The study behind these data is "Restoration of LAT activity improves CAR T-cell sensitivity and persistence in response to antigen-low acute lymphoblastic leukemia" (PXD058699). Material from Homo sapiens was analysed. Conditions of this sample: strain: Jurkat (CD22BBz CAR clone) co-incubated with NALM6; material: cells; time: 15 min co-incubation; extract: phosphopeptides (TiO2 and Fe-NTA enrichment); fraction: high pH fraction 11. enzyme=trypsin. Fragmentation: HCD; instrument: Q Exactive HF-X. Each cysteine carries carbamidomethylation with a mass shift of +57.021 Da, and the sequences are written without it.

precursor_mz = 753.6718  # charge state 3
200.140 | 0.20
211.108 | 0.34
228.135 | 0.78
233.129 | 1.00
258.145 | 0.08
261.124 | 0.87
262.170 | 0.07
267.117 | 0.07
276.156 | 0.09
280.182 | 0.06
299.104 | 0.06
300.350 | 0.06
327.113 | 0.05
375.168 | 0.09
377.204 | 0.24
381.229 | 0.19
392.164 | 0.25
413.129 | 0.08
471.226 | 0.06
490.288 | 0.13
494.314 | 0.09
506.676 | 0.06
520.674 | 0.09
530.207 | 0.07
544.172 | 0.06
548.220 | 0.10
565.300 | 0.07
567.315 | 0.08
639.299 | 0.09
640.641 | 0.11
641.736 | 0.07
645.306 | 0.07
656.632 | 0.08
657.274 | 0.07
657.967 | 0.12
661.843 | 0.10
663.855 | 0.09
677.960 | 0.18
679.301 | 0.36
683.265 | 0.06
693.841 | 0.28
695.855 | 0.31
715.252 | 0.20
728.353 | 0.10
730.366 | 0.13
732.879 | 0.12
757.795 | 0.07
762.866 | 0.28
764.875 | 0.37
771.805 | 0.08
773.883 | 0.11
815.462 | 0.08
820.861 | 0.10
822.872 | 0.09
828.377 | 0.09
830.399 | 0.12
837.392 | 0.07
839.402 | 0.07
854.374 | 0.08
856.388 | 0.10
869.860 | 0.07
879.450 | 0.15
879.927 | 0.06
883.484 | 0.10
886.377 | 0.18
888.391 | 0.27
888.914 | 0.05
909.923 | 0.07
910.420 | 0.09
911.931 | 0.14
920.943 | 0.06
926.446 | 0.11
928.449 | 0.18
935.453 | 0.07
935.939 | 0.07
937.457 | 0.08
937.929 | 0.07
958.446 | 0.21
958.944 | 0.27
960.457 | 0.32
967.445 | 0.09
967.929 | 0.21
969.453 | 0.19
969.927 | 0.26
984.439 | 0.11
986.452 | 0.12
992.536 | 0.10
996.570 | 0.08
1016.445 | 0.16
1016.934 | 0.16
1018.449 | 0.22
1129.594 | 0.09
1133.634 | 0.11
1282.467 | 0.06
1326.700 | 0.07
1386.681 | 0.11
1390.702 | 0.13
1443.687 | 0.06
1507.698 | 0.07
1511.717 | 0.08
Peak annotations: 228.135 -> b2; 211.108 -> b2-NH3; 693.841 -> y11^2; 392.164 -> PYM internal; 377.204 -> y3; 200.140 -> a2; 886.377 -> y14^2; 677.960 -> y16^3; 1016.445 -> y16^2; 879.450 -> y7; 490.288 -> y4; 984.439 -> y16-CH4SO^2; 1386.681 -> y11; 820.861 -> y13^2; 661.843 -> y11-CH4SO^2; 992.536 -> y8; 728.353 -> y12-H3PO4^2; 276.156 -> y2; 967.445 -> y16-H3PO4^2; 1129.594 -> y9; 375.168 -> NPY internal; 854.374 -> y14-CH4SO^2; 258.145 -> y2-H2O; 837.392 -> y14-H3PO4^2; 565.300 -> y9^2; 471.226 -> b4-NH3
Sequence: INPYMSS[+79.9663]PCHIEM[+15.9949]ILTEK
Estimated confidence: 0.95
Close rivals: n/a
Mods: phosphorylation on S7 and oxidation on M13; Molecular formula: C94H152N23O33PS3; Calculated monoisotopic mass: 2257.9823 Da; Precursor mass error: +5.0 ppm; Intensity explained: 29%; Bonds covered: 10 of 17; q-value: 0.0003; From protein: Large ribosomal subunit protein uL22 (RPL17, P18621); Taxon: Homo sapiens; Residues whose order the peaks leave open: I1-N2, P3-Y4, S6-S7, P8-C9, E12-I14, E17-K18